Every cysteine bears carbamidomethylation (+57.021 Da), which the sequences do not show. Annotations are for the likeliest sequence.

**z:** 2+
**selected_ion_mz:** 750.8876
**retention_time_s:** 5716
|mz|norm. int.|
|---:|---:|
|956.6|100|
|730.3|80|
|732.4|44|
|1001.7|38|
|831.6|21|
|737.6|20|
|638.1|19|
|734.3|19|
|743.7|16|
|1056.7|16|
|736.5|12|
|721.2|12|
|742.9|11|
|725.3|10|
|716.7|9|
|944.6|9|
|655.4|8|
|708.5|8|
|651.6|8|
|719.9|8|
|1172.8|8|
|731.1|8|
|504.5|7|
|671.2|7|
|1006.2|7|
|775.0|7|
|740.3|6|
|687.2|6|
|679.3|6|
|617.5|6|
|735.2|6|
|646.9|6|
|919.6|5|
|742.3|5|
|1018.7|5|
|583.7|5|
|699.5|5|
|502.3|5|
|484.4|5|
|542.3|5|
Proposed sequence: no reliable match
Neutral mass: 1499.761 Da

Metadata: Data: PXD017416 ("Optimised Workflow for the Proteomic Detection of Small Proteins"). The biological material was derived from Bacillus subtilis subsp. subtilis str. 168. Recorded for this sample: strain: 168 trp+; material: cells; extract: Lys-C digest; method: LTQ Orbitrap Elite, CID. MS2 fragmentation method: CID. Fragment masses are of low resolution, good to about 0.5 m/z.